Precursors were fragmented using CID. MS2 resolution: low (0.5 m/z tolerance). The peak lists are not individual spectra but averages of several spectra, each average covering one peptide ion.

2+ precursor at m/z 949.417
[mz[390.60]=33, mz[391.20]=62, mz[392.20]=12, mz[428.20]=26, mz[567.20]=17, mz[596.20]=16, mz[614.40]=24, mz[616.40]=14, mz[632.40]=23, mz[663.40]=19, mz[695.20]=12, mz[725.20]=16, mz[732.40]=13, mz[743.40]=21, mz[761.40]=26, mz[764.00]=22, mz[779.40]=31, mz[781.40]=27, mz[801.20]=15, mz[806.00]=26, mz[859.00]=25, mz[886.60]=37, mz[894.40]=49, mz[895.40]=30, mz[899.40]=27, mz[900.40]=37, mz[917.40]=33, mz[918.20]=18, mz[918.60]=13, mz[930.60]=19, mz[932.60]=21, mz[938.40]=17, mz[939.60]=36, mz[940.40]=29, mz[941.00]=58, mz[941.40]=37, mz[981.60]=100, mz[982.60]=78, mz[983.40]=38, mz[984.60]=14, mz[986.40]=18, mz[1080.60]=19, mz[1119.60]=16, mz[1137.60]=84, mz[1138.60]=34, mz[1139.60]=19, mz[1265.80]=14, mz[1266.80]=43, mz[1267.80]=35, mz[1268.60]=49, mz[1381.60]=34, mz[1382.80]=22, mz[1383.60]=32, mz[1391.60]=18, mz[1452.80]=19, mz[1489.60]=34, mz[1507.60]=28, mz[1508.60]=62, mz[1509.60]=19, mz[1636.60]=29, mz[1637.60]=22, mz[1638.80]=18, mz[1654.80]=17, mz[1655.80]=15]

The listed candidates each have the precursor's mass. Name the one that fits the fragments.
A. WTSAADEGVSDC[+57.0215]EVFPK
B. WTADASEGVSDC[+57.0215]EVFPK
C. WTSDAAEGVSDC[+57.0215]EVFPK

The answer is A. Matches among the b and y ions: 16 for A, 14 for B and 14 for C.

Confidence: 0.99
Assignments: 981.60 = y(8), 1137.60 = y(10), 982.60 = y(8) M+1, 391.20 = y(3), 894.40 = y(7), 941.40 = precursor-NH3²⁺, 1381.60 = y(12), 1489.60 = b(14)-H2O, 1138.60 = y(10) M+1, 917.40 = b(9), 779.40 = y(6), 895.40 = y(7) M+1, 1636.60 = b(15)-H2O, 1507.60 = b(14), 899.40 = b(9)-H2O, 761.40 = b(7) or y(6)-H2O, 428.20 = b(4)-H2O, 806.00 = y(15)²⁺, 614.40 = b(6)-H2O, 632.40 = b(6), 1637.60 = b(15)-H2O M+1, 743.40 = b(7)-H2O, 1080.60 = y(9), 986.40 = b(10)-H2O, 1654.80 = b(15), 1119.60 = b(11) or y(10)-H2O, 1655.80 = b(15) M+1, 392.20 = y(3) M+1